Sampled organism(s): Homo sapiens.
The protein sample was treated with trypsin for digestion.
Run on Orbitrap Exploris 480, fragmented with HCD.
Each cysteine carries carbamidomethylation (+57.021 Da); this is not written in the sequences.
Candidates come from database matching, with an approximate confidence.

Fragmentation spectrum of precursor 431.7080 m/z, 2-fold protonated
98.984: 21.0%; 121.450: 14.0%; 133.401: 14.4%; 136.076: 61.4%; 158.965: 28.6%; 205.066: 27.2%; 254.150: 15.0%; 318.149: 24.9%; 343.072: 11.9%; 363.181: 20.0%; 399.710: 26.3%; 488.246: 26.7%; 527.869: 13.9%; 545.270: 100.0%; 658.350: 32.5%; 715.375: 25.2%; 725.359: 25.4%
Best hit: M[Oxidation]GLGPESR
Probability correct: 99%
Modified residues: oxidation on M1 | Formula: C34H59N11O13S | Theoretical neutral mass: 861.4015 Da | Error: -0.0 ppm | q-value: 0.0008 | Neutral mass: 861.401 Da | Stretches of unproven order: P5-R8
What each peak is:
| m/z | ion |
|---|---|
| 205.066 | b2+ |
| 254.150 | b3-CH4SO+ |
| 318.149 | b3+ |
| 399.710 | precursor-CH4SO++ |
| 488.246 | y4+ |
| 545.270 | y5+ |
| 658.350 | y6+ |
| 715.375 | y7+ |